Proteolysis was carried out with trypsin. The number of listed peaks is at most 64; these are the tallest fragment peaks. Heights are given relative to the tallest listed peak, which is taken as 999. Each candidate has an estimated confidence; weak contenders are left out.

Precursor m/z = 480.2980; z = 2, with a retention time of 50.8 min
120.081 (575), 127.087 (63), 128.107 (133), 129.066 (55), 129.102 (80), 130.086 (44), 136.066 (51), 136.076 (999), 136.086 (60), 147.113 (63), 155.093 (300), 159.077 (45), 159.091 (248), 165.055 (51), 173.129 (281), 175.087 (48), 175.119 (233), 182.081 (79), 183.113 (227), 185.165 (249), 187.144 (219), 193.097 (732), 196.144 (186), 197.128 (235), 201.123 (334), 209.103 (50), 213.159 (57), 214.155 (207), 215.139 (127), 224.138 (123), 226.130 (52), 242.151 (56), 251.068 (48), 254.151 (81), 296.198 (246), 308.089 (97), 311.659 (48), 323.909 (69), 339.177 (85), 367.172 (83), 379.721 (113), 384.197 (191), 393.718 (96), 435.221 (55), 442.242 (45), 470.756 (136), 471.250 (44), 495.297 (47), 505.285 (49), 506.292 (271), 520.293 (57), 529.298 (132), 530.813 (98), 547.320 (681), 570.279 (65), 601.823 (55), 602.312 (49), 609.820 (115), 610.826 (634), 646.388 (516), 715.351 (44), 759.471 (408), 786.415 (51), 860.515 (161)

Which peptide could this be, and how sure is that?
VTLVGTTLR, 99%

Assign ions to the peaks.
- 175.119: y1+
- 547.320: y5+
- 646.388: y6+
- 759.471: y7+
- 860.515: y8+
- 201.123: b2+
- 183.113: b2-H2O+
- 296.198: b3-H2O+
- 173.129: a2+

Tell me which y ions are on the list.
y1, y5, y6, y7 and y8.

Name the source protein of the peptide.
Quinone oxidoreductase PIG3 (PTSG_06182, F2UC67, Salpingoeca rosetta), residues 299 to 307.

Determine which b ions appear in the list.
b2.